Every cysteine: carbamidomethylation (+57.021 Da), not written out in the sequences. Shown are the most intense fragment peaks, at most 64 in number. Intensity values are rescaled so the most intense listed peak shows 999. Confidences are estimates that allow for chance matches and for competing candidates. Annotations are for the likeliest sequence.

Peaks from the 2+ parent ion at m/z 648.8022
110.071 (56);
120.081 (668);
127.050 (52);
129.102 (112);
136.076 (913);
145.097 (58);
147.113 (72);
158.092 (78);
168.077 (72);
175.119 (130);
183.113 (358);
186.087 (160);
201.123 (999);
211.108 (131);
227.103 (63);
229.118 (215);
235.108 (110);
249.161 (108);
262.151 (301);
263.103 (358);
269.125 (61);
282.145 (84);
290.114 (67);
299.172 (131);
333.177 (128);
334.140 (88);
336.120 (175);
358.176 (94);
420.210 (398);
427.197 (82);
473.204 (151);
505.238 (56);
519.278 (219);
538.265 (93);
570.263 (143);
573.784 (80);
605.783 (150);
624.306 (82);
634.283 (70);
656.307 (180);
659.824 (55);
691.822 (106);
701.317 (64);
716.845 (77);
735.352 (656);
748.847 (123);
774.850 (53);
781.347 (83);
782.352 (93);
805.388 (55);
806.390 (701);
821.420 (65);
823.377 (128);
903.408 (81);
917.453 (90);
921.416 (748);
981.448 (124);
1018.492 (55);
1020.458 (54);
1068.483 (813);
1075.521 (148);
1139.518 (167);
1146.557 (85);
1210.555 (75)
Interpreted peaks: 147.113 -> y1, 333.177 -> y3, 420.210 -> y4, 519.278 -> y5, 735.352 -> y7, 806.390 -> y8, 921.416 -> y9, 1068.483 -> y10, 229.118 -> b2, 129.102 -> y1-H2O, 903.408 -> y9-H2O, 211.108 -> b2-H2O, 358.176 -> b3-H2O, 473.204 -> b4-H2O, 201.123 -> a2, 235.108 -> int. FD-CO, 263.103 -> int. FD, 334.140 -> int. FDA, 120.081 -> imm(F)
Best hit: EVFDASEVSGEK
ID confidence: 0.99
Molecular formula: C55H85N13O23
Error: +1.3 ppm
Bonds covered: 8 of 11
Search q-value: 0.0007
Taxon: Pisum sativum
Observed mass: 1295.590 Da
Likely also present: QGLPEQNGVTHFEAGDSR [z=3] - 175.119 -> y1, 186.087 -> b2, 262.151 -> y2, 299.172 -> b3, 505.238 -> y5, 634.283 -> y6, 781.347 -> y7

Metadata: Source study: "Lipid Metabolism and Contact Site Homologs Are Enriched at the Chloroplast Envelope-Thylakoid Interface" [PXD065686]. In terms of species, the sample is from Lathyrus oleraceus. Experimental condition: material: chloroplast membrane fraction; extract: sucrose gradient membrane fraction, in-gel tryptic digest. Proteolysis: trypsin. The data come from Orbitrap Eclipse.